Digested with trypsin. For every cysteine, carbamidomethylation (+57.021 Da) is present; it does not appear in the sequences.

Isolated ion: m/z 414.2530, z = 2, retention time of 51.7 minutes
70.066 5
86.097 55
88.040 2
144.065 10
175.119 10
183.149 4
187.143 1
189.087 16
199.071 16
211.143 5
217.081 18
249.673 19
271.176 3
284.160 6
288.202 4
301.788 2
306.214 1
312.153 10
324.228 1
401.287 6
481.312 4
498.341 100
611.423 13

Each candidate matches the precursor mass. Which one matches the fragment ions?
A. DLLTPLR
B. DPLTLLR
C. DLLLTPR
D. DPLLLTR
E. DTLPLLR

Result: E, DTLPLLR. The matched b and y ions number 2 for A, 3 for B, 1 for C, 1 for D and 8 for E.

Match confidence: secure, 99%
What each peak is: 498.34 (y4+) | 86.10 (imm L/I) | 249.67 (y4++) | 217.08 (b2+) | 189.09 (a2+) | 199.07 (b2-H2O+) | 611.42 (y5+) | 175.12 (y1+) | 312.15 (b3-H2O+) | 401.29 (y3+) | 70.07 (imm P) | 211.14 (int LP) | 183.15 (int LP-CO) | 481.31 (y4-NH3+) | 288.20 (y2+) | 271.18 (y2-NH3+) | 88.04 (a1+) | 306.21 (y5++) | 324.23 (int LPL)